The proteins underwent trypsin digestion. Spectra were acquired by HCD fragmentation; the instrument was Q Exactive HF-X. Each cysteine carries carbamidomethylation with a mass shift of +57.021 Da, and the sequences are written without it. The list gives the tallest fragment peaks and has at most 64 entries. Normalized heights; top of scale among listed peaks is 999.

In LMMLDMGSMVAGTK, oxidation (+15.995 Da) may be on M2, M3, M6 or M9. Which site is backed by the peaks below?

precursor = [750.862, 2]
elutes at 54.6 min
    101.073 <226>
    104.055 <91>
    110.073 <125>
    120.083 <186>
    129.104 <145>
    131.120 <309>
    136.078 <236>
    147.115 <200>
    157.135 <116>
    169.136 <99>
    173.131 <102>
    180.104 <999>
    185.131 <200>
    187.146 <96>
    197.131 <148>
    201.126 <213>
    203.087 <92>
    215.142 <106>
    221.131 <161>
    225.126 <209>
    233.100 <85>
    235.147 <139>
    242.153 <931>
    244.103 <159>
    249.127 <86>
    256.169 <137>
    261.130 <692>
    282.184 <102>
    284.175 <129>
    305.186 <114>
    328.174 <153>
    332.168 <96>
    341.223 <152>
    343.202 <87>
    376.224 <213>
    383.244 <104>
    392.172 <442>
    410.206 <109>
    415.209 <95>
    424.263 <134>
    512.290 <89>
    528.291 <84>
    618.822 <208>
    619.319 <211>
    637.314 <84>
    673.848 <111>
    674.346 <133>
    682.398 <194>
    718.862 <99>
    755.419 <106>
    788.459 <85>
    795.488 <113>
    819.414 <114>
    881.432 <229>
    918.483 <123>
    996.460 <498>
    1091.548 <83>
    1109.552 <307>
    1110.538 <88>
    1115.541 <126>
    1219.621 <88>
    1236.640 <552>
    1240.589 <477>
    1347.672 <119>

Take b2 at 261.130 and y12 at 1240.589: this evidence fits M2 and not M3. ion(s): b2 at 261.130, y10 at 996.460 and y12 at 1240.589 | fits: M2 | does not fit: M6. When tested against b2 at 261.130, y10 at 996.460 and y12 at 1240.589, the placement at M2 holds and the placement at M9 does not. M2 is the site: LM[Oxidation]MLDMGSMVAGTK.

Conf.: 0.99
Peak identities: 104.055 imm. M, 129.104 y1-H2O, 147.115 y1, 197.131 b2-CH4SO, 261.130 b2, 305.186 y3, 328.174 b3-CH4SO, 376.224 y4, 392.172 b3, 718.862 precursor-CH4SO++, 881.432 y9, 996.460 y10, 1109.552 y11, 1240.589 y12